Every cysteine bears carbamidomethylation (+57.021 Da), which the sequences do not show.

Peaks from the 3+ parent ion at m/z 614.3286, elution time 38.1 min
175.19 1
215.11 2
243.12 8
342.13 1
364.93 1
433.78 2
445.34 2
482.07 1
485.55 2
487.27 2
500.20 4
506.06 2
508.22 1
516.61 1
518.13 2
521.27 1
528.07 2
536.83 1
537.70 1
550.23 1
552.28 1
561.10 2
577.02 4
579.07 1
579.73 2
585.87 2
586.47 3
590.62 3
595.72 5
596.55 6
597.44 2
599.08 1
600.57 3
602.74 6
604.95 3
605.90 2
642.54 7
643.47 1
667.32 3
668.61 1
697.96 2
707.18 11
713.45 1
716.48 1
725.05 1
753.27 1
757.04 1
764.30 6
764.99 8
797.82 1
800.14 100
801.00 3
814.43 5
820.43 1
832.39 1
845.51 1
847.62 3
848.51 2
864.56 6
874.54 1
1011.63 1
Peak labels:
ion	m/z
y4	500.20
y7 +PLH	847.62
y9++ +CY	585.87
y10++ +L	642.54
y11++ +E	707.18
y12++ +D	764.30
y13++ +A	800.14
y14++ +E	864.56
b2 +IE	243.12
b10++	602.74
y11-H2O++	697.96
y7 iso1	848.51
Sequences that fit:
#1 IEADELCYPLHVILR (0.99)
PTMs: only the fixed ones; Elemental formula: C83H133N21O24S; Precursor error: +4.7 ppm; Bonds covered: 9 of 14; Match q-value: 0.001; Taxon: Trypanosoma brucei; Residues whose order the peaks leave open: C7-Y8, P9-L10, V12-R15

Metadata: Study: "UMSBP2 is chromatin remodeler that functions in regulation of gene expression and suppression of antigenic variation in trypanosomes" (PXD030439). Derived from Trypanosoma brucei. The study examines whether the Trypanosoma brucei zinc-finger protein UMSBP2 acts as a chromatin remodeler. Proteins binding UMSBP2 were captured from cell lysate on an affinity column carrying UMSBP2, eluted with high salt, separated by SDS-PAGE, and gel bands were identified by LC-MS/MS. Experimental condition: material: cell lysate; treatment: affinity pull-down with TbUMSBP2 bait; extract: high-salt eluate, SDS-PAGE gel band, tryptic digest. Protein cleavage by trypsin. Which instrument and fragmentation? LTQ Orbitrap and CID. MS2 resolution: low (0.5 m/z tolerance).